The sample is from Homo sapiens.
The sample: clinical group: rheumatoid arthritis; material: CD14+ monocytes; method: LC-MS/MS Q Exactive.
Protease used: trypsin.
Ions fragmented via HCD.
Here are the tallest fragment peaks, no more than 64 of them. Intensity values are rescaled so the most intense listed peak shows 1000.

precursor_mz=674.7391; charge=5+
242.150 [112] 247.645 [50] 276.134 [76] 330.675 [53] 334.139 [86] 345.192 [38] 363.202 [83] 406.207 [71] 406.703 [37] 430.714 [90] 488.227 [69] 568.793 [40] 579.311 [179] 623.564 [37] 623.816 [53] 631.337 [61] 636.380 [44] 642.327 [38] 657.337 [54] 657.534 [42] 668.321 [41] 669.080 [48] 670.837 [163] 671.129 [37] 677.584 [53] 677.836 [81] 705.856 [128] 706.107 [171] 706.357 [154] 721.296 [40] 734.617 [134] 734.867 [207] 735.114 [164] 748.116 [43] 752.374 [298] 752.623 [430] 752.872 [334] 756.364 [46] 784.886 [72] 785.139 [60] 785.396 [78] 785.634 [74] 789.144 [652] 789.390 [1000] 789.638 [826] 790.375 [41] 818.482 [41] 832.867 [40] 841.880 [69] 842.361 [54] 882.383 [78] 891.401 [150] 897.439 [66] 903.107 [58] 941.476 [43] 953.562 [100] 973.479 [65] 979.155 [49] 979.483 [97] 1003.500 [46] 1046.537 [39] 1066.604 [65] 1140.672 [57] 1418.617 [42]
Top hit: SKFADLSEAANRNNDALRQAKQESTEYRR as its M+1 isotope, probability 0.55; else another sequence or form, probability 0.45
Neutral mass: 3368.659 Da (M+1 peak)
Peak annotations:
- 247.645: y3^2
- 406.207: y6^2
- 579.311: y14^3
- 903.107: y23^3
- 979.155: y25^3
- 363.202: b3
- 706.357: y5-H2O
- 345.192: b3-H2O
- 430.714: b8-H2O^2
- 671.129: precursor-NH3^5
- 979.483: y25^3 isotope